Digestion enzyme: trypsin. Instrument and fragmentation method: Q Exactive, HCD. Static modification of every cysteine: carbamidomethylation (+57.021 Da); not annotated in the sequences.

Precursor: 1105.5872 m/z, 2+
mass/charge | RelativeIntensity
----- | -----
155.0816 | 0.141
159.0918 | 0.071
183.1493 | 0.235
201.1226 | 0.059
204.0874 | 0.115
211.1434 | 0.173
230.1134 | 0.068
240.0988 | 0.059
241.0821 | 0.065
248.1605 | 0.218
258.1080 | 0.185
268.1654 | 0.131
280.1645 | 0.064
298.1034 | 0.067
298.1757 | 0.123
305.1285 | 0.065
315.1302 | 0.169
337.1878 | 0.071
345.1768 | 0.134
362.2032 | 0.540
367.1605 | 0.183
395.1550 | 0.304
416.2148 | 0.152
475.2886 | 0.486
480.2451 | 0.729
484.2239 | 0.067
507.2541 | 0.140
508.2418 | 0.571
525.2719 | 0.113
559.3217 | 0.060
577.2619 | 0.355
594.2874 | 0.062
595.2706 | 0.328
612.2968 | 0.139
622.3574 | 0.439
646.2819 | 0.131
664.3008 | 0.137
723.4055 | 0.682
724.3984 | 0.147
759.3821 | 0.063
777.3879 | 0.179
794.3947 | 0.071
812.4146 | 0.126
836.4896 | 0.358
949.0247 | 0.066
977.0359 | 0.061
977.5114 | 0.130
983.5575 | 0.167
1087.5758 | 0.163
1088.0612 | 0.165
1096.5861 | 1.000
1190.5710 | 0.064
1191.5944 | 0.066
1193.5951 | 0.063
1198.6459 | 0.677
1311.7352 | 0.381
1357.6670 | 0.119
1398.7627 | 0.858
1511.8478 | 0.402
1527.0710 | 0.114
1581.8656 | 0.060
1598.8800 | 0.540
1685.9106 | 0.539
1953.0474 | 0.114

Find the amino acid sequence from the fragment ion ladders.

With m/z 1105.5872 and charge 2+, the precursor has a neutral mass of 2209.160 Da.

We read the y series from the C-terminus, starting from water plus a proton (19.018):
y2 248.1605: +229.1427 = a gap, perhaps K + T
y3 362.2032: +114.0427 = N
y4 475.2886: +113.0854 = L/I
y5 622.3574: +147.0688 = F
y6 723.4055: +101.0481 = T
y7 836.4896: +113.0841 = L/I
y8 983.5575: +147.0679 = F
y10 1198.6459: +215.0884 = a gap, perhaps N + T, or Q + S
y11 1311.7352: +113.0893 = L/I
y12 1398.7627: +87.0275 = S
y13 1511.8478: +113.0851 = L/I
y14 1598.8800: +87.0322 = S
y15 1685.9106: +87.0306 = S
Subtract the last y ion from the whole peptide (MH+): 524.26 = a stretch that the mass alone does not identify

From the N-terminus, the b series, with one proton (1.007) as its origin:
b2 258.1080: +257.1007 = a gap, perhaps A + W, or C(+57.02) + P, or E + Q
b3 315.1302: +57.0222 = G
b5 525.2719: +210.1417 = a gap, perhaps L/I + P
b6 612.2968: +87.0249 = S
b8 812.4146: +200.1178 = a gap, perhaps L/I + S, or T + V

That gives [gap 257.1007]G[gap 210.1417]SSLSL[gap 215.0884]FLTFLN[gap 229.1427]; these steps do not settle the rest. I and L are not distinguished.

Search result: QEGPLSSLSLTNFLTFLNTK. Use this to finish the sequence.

- QE: calculated 257.101, observed 257.1007
- PL: calculated 210.137, observed 210.1417
- TN: calculated 215.091, observed 215.0884
- TK: calculated 229.143, observed 229.1427
The whole peptide comes to 2209.163 Da, against 2209.160 measured.

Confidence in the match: 99%
Annotated peaks:
  248.1605 y2 +TK
  362.2032 y3 +N
  475.2886 y4 +L
  622.3574 y5 +F
  723.4055 y6 +T
  836.4896 y7 +L
  983.5575 y8 +F
  1198.6459 y10 +TN
  1311.7352 y11 +L
  1398.7627 y12 +S
  1511.8478 y13 +L
  1598.8800 y14 +S
  1685.9106 y15 +S
  977.0359 y18++ +GPL
  258.1080 b2 +QE
  315.1302 b3 +G
  525.2719 b5 +PL
  612.2968 b6 +S
  812.4146 b8 +SL
  345.1768 y3-NH3
  1581.8656 y14-NH3
  240.0988 b2-H2O
  241.0821 b2-NH3
  298.1034 b3-NH3
  395.1550 b4-NH3
  507.2541 b5-H2O
  508.2418 b5-NH3
  594.2874 b6-H2O
  595.2706 b6-NH3
  1357.6670 b13-NH3
  230.1134 a2
  1096.5861 parent-H2O++
  155.0816 int(GP)
  183.1493 int(PL-CO)
  201.1226 int(LS)
  211.1434 int(PL)
  268.1654 int(GPL)
  280.1645 int(PLS-H2O)
  298.1757 int(PLS)
  416.2148 int(SLTN)